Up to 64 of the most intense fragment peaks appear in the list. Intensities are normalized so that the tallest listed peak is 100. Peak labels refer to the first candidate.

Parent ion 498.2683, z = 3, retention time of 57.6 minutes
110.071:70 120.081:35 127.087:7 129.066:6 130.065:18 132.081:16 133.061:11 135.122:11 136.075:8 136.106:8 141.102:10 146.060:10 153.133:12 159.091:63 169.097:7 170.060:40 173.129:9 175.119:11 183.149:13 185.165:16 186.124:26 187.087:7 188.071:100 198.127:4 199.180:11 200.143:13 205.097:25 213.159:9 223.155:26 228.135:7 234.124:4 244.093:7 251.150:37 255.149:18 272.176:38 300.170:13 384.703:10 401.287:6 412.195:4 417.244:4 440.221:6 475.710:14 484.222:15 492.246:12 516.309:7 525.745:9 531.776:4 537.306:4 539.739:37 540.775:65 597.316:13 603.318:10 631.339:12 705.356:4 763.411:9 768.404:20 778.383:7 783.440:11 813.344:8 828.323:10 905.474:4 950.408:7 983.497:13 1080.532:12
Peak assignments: y1 (175.119) | y3 (401.287) | y4 (516.309) | y5 (631.339) | y6 (768.404) | y6²⁺ (384.703) | y8 (983.497) | y8²⁺ (492.246) | y9 (1080.532) | y9²⁺ (540.775) | y10²⁺ (597.316) | b2 (300.170) | y7-NH3²⁺ (440.221) | y9-H2O²⁺ (531.776) | a2 (272.176) | imm H (110.071) | imm W (159.091)
Peptide: WLLPSQHN(deam)DIIR (confidence 99%)
Modified residues: deamidation on N8
Elemental formula: C68H105N19O19
Theoretical neutral mass: 1491.7834 Da
Error: -0.2 ppm
Share of listed intensity explained: 35%
Order not fixed by the main ion series: W1-L2, S5-Q6

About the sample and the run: Sample species: Homo sapiens. The sample: strain: HCA2-hTert; material: primary fibroblasts; genotype: ATG7 knockout; treatment: heavy SILAC labeling (13C6 Arg, 13C6 Lys); time: 4 days of labeling; medium: SILAC MEM with 15% dialyzed FBS; setting: confluent quiescent culture. The peptide ions were fragmented by HCD.